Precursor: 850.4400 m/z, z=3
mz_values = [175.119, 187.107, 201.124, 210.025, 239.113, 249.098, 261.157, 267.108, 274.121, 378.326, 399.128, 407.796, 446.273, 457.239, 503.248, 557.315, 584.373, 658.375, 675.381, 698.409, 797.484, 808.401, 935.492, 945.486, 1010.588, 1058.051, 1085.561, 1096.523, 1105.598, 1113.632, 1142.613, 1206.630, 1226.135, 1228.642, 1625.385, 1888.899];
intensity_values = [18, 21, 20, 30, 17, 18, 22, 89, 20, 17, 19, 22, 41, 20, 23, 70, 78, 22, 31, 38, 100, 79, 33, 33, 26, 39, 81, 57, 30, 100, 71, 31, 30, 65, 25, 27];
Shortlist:
1) HEIDADSVIDLIDPLKDVDGLTR | 90%
Modified residues: none
Calculated monoisotopic mass: 2548.3021 Da
Explained intensity: 39%
Bonds covered: 8 of 22
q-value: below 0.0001
Protein: C-1-tetrahydrofolate synthase, cytoplasmic (dao-3, Q21285)
Residues: 106-128
Species: Caenorhabditis elegans
Precursor neutral mass: 2548.298 Da
Order not fixed by the main ion series: D4-I12, P14-D17, V18-D19, G20-T22
Assigned peaks:
y1 175.12
y4 446.27
y10 1113.63
y10²⁺ 557.32
y11 1228.64
y20²⁺ 1085.56
y22²⁺ 1206.63
b2 267.11
b17²⁺ 945.49
b2-H2O 249.10
a2 239.11

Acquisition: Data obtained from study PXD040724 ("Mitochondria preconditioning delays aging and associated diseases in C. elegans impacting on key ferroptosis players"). The analysed material came from Caenorhabditis elegans. The sample: material: whole worms; extract: tryptic digest of worm lysate. Enzymatic digestion was performed using trypsin. Instrument: Q Exactive.